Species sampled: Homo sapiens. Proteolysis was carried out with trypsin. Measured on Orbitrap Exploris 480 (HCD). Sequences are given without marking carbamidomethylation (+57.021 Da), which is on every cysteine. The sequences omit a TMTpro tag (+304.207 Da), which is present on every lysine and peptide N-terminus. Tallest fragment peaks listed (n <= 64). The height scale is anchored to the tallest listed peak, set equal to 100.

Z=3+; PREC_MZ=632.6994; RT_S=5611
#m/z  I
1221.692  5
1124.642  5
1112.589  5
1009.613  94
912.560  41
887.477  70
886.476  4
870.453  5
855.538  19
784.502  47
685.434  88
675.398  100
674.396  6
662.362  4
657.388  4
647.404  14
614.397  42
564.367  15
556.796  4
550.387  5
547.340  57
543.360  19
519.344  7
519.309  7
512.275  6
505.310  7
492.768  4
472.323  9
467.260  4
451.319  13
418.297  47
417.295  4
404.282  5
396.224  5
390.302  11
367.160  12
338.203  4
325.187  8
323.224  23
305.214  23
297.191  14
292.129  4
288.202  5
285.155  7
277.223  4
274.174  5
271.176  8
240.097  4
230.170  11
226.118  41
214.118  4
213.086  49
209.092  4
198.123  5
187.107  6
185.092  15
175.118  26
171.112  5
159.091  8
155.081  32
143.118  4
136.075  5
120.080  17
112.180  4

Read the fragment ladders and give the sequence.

The precursor appears at m/z 632.6994 with charge 3+; its neutral mass is 1895.076 Da.

The y ladder begins at 19.018 (water plus a proton) and is read from the C-terminus:
y1 175.118: +156.100 = R
y2 288.202: +113.084 = L/I
y4 472.323: +184.121 = possibly A + L/I
y5 543.360: +71.037 = A
y6 614.397: +71.037 = A
y7 685.434: +71.037 = A
y8 784.502: +99.068 = V
y9 855.538: +71.036 = A
y10 912.560: +57.022 = G
y11 1009.613: +97.053 = P
y12 1124.642: +115.029 = D
y13 1221.692: +97.050 = P
Remainder from the last y ion to MH+: 674.39 = an unresolved gap

From the N-terminus, the b series, with one proton (1.007) as its origin:
b1 418.297: +417.290 = L/I with the terminal +304.21
b2 547.340: +129.043 = E
b3 675.398: +128.058 = Q
b5 887.477: +212.079 = possibly D + P
b 1112.589: +225.112 = possibly P + Q

Reading, N- to C-terminus: LEQPDPGAVAAA[gap 184.121]LR (unresolved stretches are given as masses). Mass does not tell L from I, so L stands for either.

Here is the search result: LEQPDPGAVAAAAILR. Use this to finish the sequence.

- AI: calculated 184.121, observed 184.121
Peptide mass: 1895.080 Da (calculated).

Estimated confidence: high
What each peak is:
143.118  int(AV-CO)
155.081  int(PG)
171.112  int(AV)
175.118  y1
185.092  int(PD-CO)
198.123  int(QP-CO)
213.086  int(PD)
214.118  int(AAA)
226.118  int(QP)
271.176  y2-NH3
285.155  int(AAAA)
288.202  y2
305.214  whole tag
325.187  int(PGAV)
367.160  int(PDPG)
390.302  a1
396.224  int(PGAVA)
418.297  b1
467.260  int(PGAVAA)
472.323  y4
505.310  y11++
519.344  a2
543.360  y5
547.340  b2
614.397  y6
647.404  a3
657.388  b3-H2O
675.398  b3
685.434  y7
784.502  y8
855.538  y9
870.453  b5-NH3
887.477  b5
912.560  y10
1009.613  y11
1112.589  b8
1124.642  y12
1221.692  y13